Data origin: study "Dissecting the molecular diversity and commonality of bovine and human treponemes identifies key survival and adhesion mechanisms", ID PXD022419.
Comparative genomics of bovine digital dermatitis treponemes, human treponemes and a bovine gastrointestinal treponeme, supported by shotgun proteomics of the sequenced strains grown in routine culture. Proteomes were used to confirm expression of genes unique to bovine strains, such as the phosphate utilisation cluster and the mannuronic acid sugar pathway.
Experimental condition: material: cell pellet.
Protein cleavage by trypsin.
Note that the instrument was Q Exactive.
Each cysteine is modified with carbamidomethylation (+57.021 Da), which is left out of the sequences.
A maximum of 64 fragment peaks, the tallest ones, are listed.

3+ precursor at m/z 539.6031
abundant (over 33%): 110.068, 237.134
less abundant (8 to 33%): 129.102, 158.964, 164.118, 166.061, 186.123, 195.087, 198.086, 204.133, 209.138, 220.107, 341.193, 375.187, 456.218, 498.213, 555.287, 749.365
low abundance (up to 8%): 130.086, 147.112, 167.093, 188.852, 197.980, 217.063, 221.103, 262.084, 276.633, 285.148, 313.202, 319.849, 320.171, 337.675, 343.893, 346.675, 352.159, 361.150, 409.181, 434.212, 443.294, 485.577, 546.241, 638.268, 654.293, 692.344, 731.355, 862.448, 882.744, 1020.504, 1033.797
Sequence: VHM[Oxidation]NVGTIGHVDHGK
Confidence: almost certain, 99%
Mods: oxidation on M3
Chemical formula: C68H109N23O21S
Precursor error: -0.9 ppm
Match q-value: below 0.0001
Precursor neutral mass: 1615.787 Da
Fragment ions:
| m/z | ion |
|---|---|
| 110.068 | imm(H) |
| 237.134 | b_2 |
| 341.193 | y_3 |
| 749.365 | y_7 |
| 129.102 | y_1-18 |
| 204.133 | y_2 |
| 195.087 | int. GH |
| 209.138 | a_2 |
| 456.218 | y_4 |
| 186.123 | y_2-18 |
| 555.287 | y_5 |
| 375.187 | y_7(2+) |
| 498.213 | b_4 |
| 409.181 | int. GHVD |
| 352.159 | int. HVD |
| 147.112 | y_1 |
| 862.448 | y_8 |
| 346.675 | y_6(2+) |
| 731.355 | y_7-18 |
| 692.344 | y_6 |
| 361.150 | int. M[Oxidation]NV |
| 262.084 | int. M[Oxidation]N |
| 167.093 | int. GH-28 |
| 320.171 | b_3-64 |
| 337.675 | y_6-18(2+) |
| 434.212 | b_4-64 |
| 130.086 | y_1-17 |